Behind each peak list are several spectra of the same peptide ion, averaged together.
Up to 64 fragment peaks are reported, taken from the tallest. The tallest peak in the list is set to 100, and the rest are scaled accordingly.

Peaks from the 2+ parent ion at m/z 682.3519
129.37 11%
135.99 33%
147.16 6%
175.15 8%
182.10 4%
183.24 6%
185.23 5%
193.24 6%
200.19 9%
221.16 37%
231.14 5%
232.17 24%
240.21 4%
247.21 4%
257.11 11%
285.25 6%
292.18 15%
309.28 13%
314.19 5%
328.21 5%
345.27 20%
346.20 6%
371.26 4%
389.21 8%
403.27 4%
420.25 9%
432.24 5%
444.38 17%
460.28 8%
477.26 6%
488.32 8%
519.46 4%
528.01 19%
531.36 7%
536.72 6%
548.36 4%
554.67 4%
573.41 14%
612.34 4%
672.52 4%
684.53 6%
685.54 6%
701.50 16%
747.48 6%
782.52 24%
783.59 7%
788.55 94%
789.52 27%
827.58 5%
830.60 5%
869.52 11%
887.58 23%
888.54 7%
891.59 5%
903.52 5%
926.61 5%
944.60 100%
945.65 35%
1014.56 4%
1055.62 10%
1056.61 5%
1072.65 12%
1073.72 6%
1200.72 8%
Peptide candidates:
#1 YGAQGVSQEVIGR | 99%
Mods: none | Elemental formula: C58H94N18O20 | Share of listed intensity explained: 70% | Bonds covered: 12 of 12
Ion assignments: 944.60 -> y9, 788.55 -> y7, 221.16 -> b2, 945.65 -> y9 13C, 789.52 -> y7 13C, 232.17 -> y2, 887.58 -> y8, 345.27 -> y3, 528.01 -> y10-18^2, 444.38 -> y4, 701.50 -> y6, 292.18 -> b3, 573.41 -> y5, 1072.65 -> y10, 869.52 -> y8-18, 1055.62 -> y10-17, 420.25 -> b4, 175.15 -> y1, 1200.72 -> y12, 460.28 -> b5-17, 888.54 -> y8 13C, 1073.72 -> y10 13C, 193.24 -> a2, 477.26 -> b5, 684.53 -> y6-17, 903.52 -> b9-17, 328.21 -> y3-17, 1056.61 -> y10-17 13C, 926.61 -> y9-18, 403.27 -> b4-17, 548.36 -> a6

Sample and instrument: Taxon: Zea mays. Method used for fragmentation: HCD. Fragments were measured at unit resolution, so match them within 0.5 m/z.